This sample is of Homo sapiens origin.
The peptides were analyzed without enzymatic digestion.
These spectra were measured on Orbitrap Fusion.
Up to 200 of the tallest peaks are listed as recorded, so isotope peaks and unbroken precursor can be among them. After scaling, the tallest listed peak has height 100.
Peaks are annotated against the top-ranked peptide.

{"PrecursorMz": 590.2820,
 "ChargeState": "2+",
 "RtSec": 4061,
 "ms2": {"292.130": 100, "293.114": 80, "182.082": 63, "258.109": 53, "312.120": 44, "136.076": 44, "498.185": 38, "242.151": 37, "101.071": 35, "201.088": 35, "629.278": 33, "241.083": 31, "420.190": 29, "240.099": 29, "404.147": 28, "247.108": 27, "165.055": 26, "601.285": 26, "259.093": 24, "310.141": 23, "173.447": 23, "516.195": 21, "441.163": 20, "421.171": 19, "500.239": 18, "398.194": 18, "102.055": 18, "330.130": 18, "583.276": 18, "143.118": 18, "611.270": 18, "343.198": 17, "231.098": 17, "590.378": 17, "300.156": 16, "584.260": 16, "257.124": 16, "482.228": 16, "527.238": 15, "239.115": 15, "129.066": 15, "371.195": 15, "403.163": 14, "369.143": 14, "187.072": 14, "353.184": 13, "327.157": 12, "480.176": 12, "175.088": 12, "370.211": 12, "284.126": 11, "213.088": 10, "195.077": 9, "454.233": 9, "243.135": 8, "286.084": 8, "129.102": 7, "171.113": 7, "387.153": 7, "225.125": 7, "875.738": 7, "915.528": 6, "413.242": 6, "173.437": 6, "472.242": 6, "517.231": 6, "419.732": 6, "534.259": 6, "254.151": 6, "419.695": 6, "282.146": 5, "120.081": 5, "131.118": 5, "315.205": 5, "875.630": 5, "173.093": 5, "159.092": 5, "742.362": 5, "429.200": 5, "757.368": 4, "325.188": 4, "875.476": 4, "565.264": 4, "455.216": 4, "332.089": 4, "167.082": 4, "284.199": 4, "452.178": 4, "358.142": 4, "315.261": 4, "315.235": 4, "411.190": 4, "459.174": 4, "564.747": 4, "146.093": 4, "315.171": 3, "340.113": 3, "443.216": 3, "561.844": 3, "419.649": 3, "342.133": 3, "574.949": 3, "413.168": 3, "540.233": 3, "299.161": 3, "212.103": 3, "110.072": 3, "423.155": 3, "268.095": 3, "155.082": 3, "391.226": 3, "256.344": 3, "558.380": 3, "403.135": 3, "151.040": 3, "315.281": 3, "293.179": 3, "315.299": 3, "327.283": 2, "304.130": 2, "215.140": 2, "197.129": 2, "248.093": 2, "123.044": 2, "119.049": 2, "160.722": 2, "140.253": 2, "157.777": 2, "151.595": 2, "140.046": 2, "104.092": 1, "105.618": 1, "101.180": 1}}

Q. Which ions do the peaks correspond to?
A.
m/z 182.08: y(1)
m/z 310.14: y(2)
m/z 259.09: b(2)
m/z 330.13: b(3)
m/z 459.17: b(4)
m/z 516.20: b(5)
m/z 629.28: b(6)
m/z 742.36: b(7)
m/z 292.13: y(2)-H2O
m/z 293.11: y(2)-NH3
m/z 420.19: y(3)-H2O
m/z 421.17: y(3)-NH3
m/z 534.26: y(4)-NH3
m/z 241.08: b(2)-H2O
m/z 312.12: b(3)-H2O
m/z 441.16: b(4)-H2O
m/z 498.19: b(5)-H2O
m/z 611.27: b(6)-H2O
m/z 102.06: a(1)
m/z 231.10: a(2)
m/z 601.29: a(6)
m/z 240.10: AEG-H2O internal
m/z 258.11: AEG internal
m/z 282.15: EGI-H2O internal
m/z 284.20: GIL internal
m/z 300.16: EGI internal
m/z 370.21: LQQ internal
m/z 371.20: AEGI internal
m/z 387.15: EAEG internal
m/z 413.24: EGIL internal
m/z 101.07: imm Q
m/z 136.08: imm Y

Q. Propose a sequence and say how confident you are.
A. EEAEGILQQY (confidence 0.99)

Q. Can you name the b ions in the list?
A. b2, b3, b4, b5, b6 and b7.